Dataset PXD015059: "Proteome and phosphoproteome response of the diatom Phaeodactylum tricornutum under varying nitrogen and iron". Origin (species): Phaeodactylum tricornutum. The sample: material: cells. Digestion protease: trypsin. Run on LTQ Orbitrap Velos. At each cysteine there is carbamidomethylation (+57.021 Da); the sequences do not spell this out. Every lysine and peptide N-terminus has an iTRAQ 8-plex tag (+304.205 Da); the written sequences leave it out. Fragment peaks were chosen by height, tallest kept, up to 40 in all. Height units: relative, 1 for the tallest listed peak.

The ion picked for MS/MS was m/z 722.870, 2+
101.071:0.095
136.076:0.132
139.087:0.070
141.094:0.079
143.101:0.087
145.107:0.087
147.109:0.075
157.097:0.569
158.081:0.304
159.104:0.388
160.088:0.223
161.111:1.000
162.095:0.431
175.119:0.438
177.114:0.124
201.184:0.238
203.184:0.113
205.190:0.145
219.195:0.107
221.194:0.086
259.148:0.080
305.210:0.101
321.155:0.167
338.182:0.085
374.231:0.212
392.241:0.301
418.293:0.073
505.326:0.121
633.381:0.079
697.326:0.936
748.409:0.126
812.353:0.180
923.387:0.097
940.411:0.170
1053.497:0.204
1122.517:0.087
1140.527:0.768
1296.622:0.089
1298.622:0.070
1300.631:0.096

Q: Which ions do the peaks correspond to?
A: {"imm(Q)": 101.071, "imm(Y)": 136.076, "y1": 175.119, "cleaved tag": 305.210, "y2-NH3": 321.155, "y2": 338.182, "b1": 392.241, "b2": 505.326, "b3": 633.381, "y6": 697.326, "b4": 748.409, "y7": 812.353, "y8-NH3": 923.387, "y8": 940.411, "y9": 1053.497}

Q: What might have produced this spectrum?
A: SLQDGSSQYR
Assignment confidence: very high

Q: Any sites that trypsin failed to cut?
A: Count: 0.

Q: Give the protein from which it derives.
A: Heat shock protein Hsp90 (HSP90, B7GEF7), residues 195 to 204.

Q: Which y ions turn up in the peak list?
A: y1, y2, y6, y7, y8 and y9.